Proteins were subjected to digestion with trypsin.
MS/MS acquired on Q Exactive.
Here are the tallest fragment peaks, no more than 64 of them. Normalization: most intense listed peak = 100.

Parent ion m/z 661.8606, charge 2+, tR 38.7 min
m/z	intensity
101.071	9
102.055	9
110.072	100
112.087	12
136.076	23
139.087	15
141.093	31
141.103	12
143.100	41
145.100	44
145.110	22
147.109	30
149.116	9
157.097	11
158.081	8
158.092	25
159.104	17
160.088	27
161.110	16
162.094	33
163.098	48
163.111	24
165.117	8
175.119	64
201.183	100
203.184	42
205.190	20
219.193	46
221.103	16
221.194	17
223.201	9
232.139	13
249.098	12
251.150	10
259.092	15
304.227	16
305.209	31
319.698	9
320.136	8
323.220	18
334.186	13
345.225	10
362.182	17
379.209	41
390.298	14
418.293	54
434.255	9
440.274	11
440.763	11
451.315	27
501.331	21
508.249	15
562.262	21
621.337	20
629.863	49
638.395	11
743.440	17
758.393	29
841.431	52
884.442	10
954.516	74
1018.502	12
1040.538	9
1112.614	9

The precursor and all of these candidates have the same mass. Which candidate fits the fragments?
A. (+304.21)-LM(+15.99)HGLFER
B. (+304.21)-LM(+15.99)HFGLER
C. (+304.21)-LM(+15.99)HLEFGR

The answer is C, (+304.21)-LM(+15.99)HLEFGR.

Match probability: 99%
Peaks accounted for:
110.072	Imm-H
175.119	y1
418.293	b1
841.431	y7-CH4SO
629.863	precursor-CH4SO++
379.209	y3
758.393	y6
158.092	y1-NH3
501.331	b2-CH4SO
621.337	y5
362.182	y3-NH3
508.249	y4
390.298	a1
232.139	y2
112.087	Imm-R-NH3
638.395	b3-CH4SO
102.055	Imm-E